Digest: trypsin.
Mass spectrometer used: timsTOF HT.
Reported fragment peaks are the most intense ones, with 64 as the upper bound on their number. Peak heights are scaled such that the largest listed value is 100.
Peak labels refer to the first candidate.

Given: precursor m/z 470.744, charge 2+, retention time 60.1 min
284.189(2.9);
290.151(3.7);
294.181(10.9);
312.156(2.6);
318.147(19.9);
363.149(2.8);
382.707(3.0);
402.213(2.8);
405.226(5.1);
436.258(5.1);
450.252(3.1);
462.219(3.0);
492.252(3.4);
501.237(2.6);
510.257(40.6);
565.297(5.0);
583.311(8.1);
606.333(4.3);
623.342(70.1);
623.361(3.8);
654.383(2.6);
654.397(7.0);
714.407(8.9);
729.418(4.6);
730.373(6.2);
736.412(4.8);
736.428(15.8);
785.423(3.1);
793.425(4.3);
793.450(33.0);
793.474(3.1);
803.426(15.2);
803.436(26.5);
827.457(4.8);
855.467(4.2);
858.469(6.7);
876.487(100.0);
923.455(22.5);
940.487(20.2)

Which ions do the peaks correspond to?
294.181 -> y2 +FK, 510.257 -> y4 +SE, 623.342 -> y5 +L, 736.428 -> y6 +L, 793.450 -> y7 +G, 318.147 -> b3 +M[Oxidation]GL, 492.252 -> y4-H2O, 583.311 -> b6-CH4SO, 290.151 -> a3, 940.487 -> precursor

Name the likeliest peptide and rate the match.
M[Oxidation]GLLSEFK
Confidence: 0.99

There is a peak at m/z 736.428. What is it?
The ion observed at m/z 736.428 is y6. It represents the last 6 residues (LLSEFK), charge 1+.

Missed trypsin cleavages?
None present.

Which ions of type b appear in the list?
b3.